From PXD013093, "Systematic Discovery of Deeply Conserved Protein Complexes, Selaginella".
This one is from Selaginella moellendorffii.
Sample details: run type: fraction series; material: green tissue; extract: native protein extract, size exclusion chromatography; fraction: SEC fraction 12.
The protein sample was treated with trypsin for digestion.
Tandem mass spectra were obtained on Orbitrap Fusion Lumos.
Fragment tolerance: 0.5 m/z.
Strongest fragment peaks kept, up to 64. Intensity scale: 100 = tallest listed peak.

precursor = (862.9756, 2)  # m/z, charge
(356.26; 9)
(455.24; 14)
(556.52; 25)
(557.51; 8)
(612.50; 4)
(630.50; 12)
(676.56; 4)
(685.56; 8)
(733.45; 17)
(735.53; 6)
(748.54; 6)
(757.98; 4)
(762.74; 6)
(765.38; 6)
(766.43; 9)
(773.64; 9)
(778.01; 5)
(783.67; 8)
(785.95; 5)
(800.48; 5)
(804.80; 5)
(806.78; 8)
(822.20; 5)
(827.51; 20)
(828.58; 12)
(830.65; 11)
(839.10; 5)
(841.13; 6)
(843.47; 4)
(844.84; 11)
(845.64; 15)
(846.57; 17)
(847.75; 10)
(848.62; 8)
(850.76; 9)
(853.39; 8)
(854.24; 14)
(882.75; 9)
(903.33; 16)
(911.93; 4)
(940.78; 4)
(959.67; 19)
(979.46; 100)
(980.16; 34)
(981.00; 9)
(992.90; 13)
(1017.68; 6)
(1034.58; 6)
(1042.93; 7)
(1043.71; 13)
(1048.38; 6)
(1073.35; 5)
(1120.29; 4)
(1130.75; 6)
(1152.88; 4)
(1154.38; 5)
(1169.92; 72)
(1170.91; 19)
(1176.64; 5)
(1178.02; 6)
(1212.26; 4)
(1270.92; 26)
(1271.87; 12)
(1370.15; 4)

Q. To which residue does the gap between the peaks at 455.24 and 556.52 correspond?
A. The gap comes to 101.28. The residue that fits is threonine (T), residue mass 101.05.

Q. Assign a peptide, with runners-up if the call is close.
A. [Acetyl]-ALEVTPILLNAQSADK
ID confidence: secure, 99%

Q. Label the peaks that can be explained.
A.
356.26 → b3
455.24 → b4
556.52 → b5
557.51 → b5 M+1
685.56 → y13^2
733.45 → y7
748.54 → b7-H2O
766.43 → b7
806.78 → y15^2
846.57 → y8
847.75 → y8 M+1
854.24 → precursor-H2O^2
959.67 → y9
992.90 → b9
1152.88 → y11-NH3
1169.92 → y11
1170.91 → y11 M+1
1270.92 → y12
1271.87 → y12 M+1

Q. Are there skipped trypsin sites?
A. Zero missed sites.